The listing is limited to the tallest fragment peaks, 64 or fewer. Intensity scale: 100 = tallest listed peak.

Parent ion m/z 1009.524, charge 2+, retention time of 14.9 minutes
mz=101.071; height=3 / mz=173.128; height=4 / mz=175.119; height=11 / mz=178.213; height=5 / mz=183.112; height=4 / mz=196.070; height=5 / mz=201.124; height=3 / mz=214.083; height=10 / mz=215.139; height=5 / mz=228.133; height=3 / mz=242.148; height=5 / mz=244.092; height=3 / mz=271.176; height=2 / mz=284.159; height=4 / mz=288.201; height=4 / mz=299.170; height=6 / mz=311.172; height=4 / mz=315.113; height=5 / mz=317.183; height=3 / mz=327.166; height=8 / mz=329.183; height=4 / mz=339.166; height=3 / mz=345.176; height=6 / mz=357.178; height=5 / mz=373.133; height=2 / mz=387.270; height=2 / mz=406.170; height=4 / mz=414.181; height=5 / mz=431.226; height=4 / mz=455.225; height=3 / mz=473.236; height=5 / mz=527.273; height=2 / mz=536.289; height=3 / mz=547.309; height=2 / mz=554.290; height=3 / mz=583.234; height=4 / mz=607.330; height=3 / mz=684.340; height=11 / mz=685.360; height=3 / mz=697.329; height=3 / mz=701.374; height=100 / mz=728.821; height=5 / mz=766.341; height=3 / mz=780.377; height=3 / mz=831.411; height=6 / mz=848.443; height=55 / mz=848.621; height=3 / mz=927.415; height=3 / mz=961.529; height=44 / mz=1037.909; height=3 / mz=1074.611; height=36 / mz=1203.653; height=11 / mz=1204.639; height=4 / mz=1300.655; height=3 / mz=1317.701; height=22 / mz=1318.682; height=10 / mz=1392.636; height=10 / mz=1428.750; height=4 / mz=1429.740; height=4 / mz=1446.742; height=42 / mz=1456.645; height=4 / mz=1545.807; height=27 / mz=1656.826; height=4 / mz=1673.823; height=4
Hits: {"GSSLQVENEILFPGC(+57.02)VLR": "secure, 99%"}
PTMs: carbamidomethylation on C15
Elemental formula: C88H144N24O28S
Bonds covered: 12 of 17
Order not fixed by the main ion series: G1-L4, P13-C15
Matched peaks:
mz=101.071; height=3; annotation=Imm-Q / mz=173.128; height=4; annotation=int(SL-CO) / mz=175.119; height=11; annotation=y1 / mz=178.213; height=5; annotation=? / mz=183.112; height=4; annotation=int(SL-H2O) / mz=196.070; height=5; annotation=? / mz=201.124; height=3; annotation=int(SL) / mz=214.083; height=10; annotation=b3-H2O / mz=215.139; height=5; annotation=? / mz=228.133; height=3; annotation=int(QV) / mz=242.148; height=5; annotation=int(LQ) / mz=244.092; height=3; annotation=int(EN) / mz=271.176; height=2; annotation=y2-NH3 / mz=284.159; height=4; annotation=? / mz=288.201; height=4; annotation=y2 / mz=299.170; height=6; annotation=? / mz=311.172; height=4; annotation=int(SLQ-H2O) / mz=315.113; height=5; annotation=int(PGC(+57.02)) / mz=317.183; height=3; annotation=a4 / mz=327.166; height=8; annotation=b4-H2O / mz=329.183; height=4; annotation=int(SLQ) / mz=339.166; height=3; annotation=int(QVE-H2O) / mz=345.176; height=6; annotation=b4 / mz=357.178; height=5; annotation=int(QVE) / mz=373.133; height=2; annotation=int(ENE) / mz=387.270; height=2; annotation=y3 / mz=406.170; height=4; annotation=? / mz=414.181; height=5; annotation=int(PGC(+57.02)V) / mz=431.226; height=4; annotation=? / mz=455.225; height=3; annotation=b5-H2O / mz=473.236; height=5; annotation=b5 / mz=527.273; height=2; annotation=? / mz=536.289; height=3; annotation=? / mz=547.309; height=2; annotation=? / mz=554.290; height=3; annotation=b6-H2O / mz=583.234; height=4; annotation=? / mz=607.330; height=3; annotation=? / mz=684.340; height=11; annotation=y6-NH3 / mz=685.360; height=3; annotation=? / mz=697.329; height=3; annotation=? / mz=701.374; height=100; annotation=y6 / mz=728.821; height=5; annotation=? / mz=766.341; height=3; annotation=? / mz=780.377; height=3; annotation=? / mz=831.411; height=6; annotation=y7-NH3 / mz=848.443; height=55; annotation=y7 / mz=848.621; height=3; annotation=? / mz=927.415; height=3; annotation=b9-NH3 / mz=961.529; height=44; annotation=y8 / mz=1037.909; height=3; annotation=? / mz=1074.611; height=36; annotation=y9 / mz=1203.653; height=11; annotation=y10 / mz=1204.639; height=4; annotation=? / mz=1300.655; height=3; annotation=b12-NH3 / mz=1317.701; height=22; annotation=y11 / mz=1318.682; height=10; annotation=? / mz=1392.636; height=10; annotation=? / mz=1428.750; height=4; annotation=? / mz=1429.740; height=4; annotation=? / mz=1446.742; height=42; annotation=y12 / mz=1456.645; height=4; annotation=? / mz=1545.807; height=27; annotation=y13 / mz=1656.826; height=4; annotation=y14-NH3 / mz=1673.823; height=4; annotation=?

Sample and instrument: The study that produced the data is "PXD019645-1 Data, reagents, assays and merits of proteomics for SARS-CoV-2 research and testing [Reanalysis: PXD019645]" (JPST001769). Digestion protease: trypsin. Instrument of acquisition: Orbitrap Fusion Lumos.